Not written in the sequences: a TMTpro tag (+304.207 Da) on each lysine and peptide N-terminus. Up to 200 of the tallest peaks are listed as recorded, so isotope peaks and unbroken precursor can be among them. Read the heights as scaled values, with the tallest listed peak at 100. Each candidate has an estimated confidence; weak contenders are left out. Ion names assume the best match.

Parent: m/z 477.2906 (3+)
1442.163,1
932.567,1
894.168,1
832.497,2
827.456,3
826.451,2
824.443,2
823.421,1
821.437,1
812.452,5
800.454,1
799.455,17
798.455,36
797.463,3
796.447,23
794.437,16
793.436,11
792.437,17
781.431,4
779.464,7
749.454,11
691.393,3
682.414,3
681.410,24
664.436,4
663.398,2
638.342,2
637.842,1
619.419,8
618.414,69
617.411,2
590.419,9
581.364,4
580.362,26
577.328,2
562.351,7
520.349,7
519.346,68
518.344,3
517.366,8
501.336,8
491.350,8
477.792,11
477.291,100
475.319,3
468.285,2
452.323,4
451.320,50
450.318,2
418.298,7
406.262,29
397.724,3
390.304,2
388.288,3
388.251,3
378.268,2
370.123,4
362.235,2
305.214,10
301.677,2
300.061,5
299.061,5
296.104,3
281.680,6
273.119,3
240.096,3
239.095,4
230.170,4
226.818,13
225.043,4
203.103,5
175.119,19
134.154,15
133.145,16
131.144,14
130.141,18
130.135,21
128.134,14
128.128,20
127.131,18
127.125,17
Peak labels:
- 451.32: y1
- 580.36: y2
- 681.41: y3
- 812.45: y4
- 406.26: b1
- 519.35: b2
- 618.41: b3
- 749.45: b4
- 562.35: y2-H2O
- 281.68: y2-H2O²⁺
- 663.40: y3-H2O
- 794.44: y4-H2O
- 397.72: y4-H2O²⁺
- 501.34: b2-H2O
- 832.50: b5-H2O
- 378.27: a1
- 491.35: a2
- 590.42: a3
- 477.29: precursor³⁺
- 305.21: whole tag
- 127.13: reporter
- 127.13: reporter
- 128.13: reporter
- 128.13: reporter
- 130.14: reporter
- 130.14: reporter
- 131.14: reporter
- 133.15: reporter
- 134.15: reporter
- 452.32: y1 M+1
- 520.35: b2 M+1
- 581.36: y2 M+1
- 619.42: b3 M+1
- 682.41: y3 M+1
Top hit: TLVMTEK
Reliability: near certain
Modifications: only the fixed ones
Chemical formula: C51[13C]14H114N10[15N]4O18S
Precursor mass error: -0.5 ppm
Matched intensity: 70%
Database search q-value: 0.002
Protein: Putative solute-binding periplasmic protein of ABC transport (ssuA, Q6MJM3)
Location: 231-237
Observed mass: 1428.850 Da
Order not shown by the fragments: none

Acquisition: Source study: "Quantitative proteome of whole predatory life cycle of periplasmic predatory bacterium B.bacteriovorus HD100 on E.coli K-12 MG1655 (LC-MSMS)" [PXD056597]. Organism: Bdellovibrio bacteriovorus HD100. Conditions of this sample: strain: HD100 and K-12 MG1655; material: cell pellet; genotype: wild type; medium: Ca/HEPES buffer. The peptides result from digestion with trypsin. Spectra were acquired on Orbitrap Fusion Lumos.